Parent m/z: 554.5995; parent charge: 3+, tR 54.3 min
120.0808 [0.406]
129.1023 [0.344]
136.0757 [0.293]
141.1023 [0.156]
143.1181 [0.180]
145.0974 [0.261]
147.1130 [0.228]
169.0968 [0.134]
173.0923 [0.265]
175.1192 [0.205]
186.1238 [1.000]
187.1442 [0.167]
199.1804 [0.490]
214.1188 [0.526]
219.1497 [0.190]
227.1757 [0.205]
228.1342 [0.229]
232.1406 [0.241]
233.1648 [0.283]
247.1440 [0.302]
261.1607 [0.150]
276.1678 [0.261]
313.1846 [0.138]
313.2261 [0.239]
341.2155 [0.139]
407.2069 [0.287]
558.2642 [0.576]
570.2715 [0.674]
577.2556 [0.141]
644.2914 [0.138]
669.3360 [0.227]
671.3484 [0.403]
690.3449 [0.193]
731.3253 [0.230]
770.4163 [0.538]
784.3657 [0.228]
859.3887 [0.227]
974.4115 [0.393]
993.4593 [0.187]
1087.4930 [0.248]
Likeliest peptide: KFEDGLSTDVYTMR [99%]
Modified residues: none | Molecular formula: C72H112N18O25S | Precursor mass error: -0.0 ppm | Explained intensity: 26% | Backbone bonds with an ion: 8 of 13 | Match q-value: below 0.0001 | Order not fixed by the main ion series: K1-F2, E3-G5, S7-T8, T12-M13
Ion assignments:
immonium F: 120.0808
immonium Y: 136.0757
y1: 175.1192
b2: 276.1678
y3: 407.2069
y4: 570.2715
b5: 577.2556
y5: 669.3360
b6: 690.3449
y6: 784.3657
b9: 993.4593
Further peaks fit a co-eluting peptide: NVVFIIDQSGSMHGR (3+, m/z 553.95): b2 214.1188, y2 232.1406, b3 313.1846, y6 644.2914, y7 731.3253, y8 859.3887, y9 974.4115, y10 1087.4930

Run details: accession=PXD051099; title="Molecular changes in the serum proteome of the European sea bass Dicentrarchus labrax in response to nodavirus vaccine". Derived from Dicentrarchus labrax. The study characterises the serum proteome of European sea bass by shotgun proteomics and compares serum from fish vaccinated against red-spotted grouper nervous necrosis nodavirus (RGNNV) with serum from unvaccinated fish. Serum proteins run briefly into SDS-PAGE, excised as a single band, trypsin digested; peptides separated by reverse-phase nanoLC (Vanquish Neo) and analysed label-free on an Orbitrap Exploris 480. The digesting enzyme was trypsin. MS instrument: Orbitrap Exploris 480.